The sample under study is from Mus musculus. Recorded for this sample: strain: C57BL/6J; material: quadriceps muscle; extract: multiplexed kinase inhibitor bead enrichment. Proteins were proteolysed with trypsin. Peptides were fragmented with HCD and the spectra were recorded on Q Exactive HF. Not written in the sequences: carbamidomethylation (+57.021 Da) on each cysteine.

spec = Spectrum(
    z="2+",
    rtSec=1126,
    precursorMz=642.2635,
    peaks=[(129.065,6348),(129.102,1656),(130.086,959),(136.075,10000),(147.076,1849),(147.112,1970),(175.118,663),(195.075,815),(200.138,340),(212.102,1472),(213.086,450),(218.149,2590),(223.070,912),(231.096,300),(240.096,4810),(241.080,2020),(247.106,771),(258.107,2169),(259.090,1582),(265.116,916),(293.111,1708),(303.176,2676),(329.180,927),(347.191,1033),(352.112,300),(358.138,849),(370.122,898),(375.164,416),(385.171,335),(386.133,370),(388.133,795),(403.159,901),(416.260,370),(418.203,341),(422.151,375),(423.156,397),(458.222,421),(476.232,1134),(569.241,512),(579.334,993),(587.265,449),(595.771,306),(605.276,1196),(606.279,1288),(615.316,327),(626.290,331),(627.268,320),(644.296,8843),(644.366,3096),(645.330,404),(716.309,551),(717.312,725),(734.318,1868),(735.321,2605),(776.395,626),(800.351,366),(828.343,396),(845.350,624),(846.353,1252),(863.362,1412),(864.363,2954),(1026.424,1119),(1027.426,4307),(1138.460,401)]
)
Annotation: {"y1-H2O": 129.10, "y1-NH3": 130.09, "Imm-Y": 136.08, "y1": 147.11, "y2-H2O": 200.14, "y2": 218.15, "int EE-CO": 231.10, "b2-H2O": 240.10, "b2-NH3": 241.08, "b2": 258.11, "int EE": 259.09, "int YE-CO": 265.12, "int YE": 293.11, "y3-H2O": 329.18, "y3": 347.19, "int EEE-H2O": 370.12, "int EEE": 388.13, "b3-H2O": 403.16, "int YEE": 422.15, "y4-H2O": 458.22, "y4": 476.23, "y5-H2O": 587.27, "y5": 605.28, "y6-H2O": 716.31, "y6": 734.32, "y7-H2O": 845.35, "y7": 863.36, "y8": 1026.42}
Candidate peptides: {"EQYEEEQ(deam)EAK": 0.99}
Modifications: deamidation on Q7
Calculated mass: 1282.5201 Da
Error: -6.0 ppm
Matched intensity: 48%
Cleavages seen: 8 of 9